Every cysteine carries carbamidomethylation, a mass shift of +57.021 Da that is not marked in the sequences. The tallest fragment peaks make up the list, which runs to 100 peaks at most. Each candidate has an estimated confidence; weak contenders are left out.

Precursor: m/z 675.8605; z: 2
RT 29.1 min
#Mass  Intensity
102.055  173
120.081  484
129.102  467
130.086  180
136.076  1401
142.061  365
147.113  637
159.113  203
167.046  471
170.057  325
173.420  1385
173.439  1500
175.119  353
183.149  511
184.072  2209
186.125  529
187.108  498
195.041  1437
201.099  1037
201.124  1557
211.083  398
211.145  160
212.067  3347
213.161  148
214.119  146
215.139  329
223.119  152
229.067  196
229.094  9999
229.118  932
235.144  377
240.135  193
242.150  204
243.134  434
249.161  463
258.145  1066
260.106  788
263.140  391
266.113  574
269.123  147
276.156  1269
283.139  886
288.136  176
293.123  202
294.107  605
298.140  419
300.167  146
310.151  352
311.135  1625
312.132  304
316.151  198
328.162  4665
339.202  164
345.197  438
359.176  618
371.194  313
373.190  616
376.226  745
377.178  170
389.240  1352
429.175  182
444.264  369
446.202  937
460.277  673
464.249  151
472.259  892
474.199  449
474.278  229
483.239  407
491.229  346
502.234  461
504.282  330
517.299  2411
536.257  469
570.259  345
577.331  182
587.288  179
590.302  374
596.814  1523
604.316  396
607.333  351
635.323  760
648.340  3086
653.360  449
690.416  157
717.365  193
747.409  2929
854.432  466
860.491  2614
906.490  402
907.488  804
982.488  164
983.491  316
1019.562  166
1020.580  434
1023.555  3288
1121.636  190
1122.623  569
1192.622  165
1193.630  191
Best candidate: NNVYLVMGAIEK
Match probability: 99%
Next best: none
Mods: none; Calculated mass: 1349.7013 Da; Mass error: +3.8 ppm; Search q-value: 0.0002; Order not shown by the fragments: none
Fragment annotation:
229.09  b2+
328.16  b3+
212.07  b2-NH3+
1023.56  y9+
648.34  y6+
747.41  y7+
860.49  y8+
517.30  y5+
311.14  b3-NH3+
136.08  Y immonium
389.24  y3+
276.16  y2+
258.15  y2-H2O+
201.10  a2+
260.11  int MGA
376.23  int VYL
460.28  y4+
147.11  y1+
359.18  int VMGA
373.19  int MGAI
1122.62  y10+
186.13  int NV-CO
129.10  y1-H2O+
474.20  b4-NH3+
243.13  int IE
211.08  b2-H2O+
604.32  b5+
263.14  int VY
235.14  int VY-CO
310.15  b3-H2O+
491.23  b4+
215.14  int IE-CO
371.19  int GAIE
242.15  int GAI
130.09  y1-NH3+
587.29  b5-NH3+
288.14  int VMG
102.06  E immonium
213.16  int LV
300.17  a3+
214.12  int NV

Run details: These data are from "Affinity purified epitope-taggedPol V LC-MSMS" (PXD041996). organism=Arabidopsis thaliana. Recorded for this sample: strain: T87 cell line; material: cultured cells; genotype: stably expressing 3xFLAG-10xHis-NRPE1 and GFP; extract: anti-FLAG affinity purified Pol V complex; medium: JPL3 medium. Proteins were digested with trypsin. Spectra from Q Exactive, fragmentation method HCD.